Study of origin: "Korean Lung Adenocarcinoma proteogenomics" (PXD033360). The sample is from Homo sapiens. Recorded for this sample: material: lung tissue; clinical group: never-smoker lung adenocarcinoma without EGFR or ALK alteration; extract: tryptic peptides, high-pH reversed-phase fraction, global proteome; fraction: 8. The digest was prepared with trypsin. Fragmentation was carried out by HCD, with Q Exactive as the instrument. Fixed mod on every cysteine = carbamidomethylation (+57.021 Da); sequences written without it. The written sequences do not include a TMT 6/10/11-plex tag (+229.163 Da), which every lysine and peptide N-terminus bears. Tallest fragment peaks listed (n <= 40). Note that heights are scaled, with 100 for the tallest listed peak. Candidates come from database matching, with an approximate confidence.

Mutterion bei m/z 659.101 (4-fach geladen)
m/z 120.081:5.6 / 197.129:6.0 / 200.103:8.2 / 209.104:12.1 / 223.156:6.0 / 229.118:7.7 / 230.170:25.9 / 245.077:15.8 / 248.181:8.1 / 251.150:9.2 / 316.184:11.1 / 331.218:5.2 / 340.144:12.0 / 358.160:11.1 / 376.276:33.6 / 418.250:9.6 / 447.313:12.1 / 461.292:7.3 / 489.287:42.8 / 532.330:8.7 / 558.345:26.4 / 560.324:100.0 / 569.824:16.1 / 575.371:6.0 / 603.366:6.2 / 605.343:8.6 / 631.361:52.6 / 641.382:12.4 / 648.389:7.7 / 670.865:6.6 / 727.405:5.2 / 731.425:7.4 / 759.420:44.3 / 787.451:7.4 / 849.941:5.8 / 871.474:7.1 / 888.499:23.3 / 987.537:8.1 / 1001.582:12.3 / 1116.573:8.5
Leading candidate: TSAAAQLDELM(+15.99)AHLTEMQAK (prob. 55%); else TSAAAQLDELMAHLTEM(+15.99)QAK (prob. 40%)
Precursor neutral mass: 2632.375 Da
Fragment matches, taking the likeliest candidate: 376.276 = y1 +K; 447.313 = y2 +A; 575.371 = y3 +Q; 331.218 = b1 +T; 418.250 = b2 +S; 489.287 = b3 +A; 560.324 = b4 +A; 631.361 = b5 +A; 759.420 = b6 +Q; 987.537 = b8 +LD; 1116.573 = b9 +E; 558.345 = y3-NH3; 461.292 = a3; 532.330 = a4; 603.366 = a5; 731.425 = a6; 200.103 = internal AQ; 209.104 = internal AH; 223.156 = internal HL-CO; 229.118 = internal LD; 245.077 = internal DE; 251.150 = internal HL; 358.160 = internal LDE; 230.170 = whole tag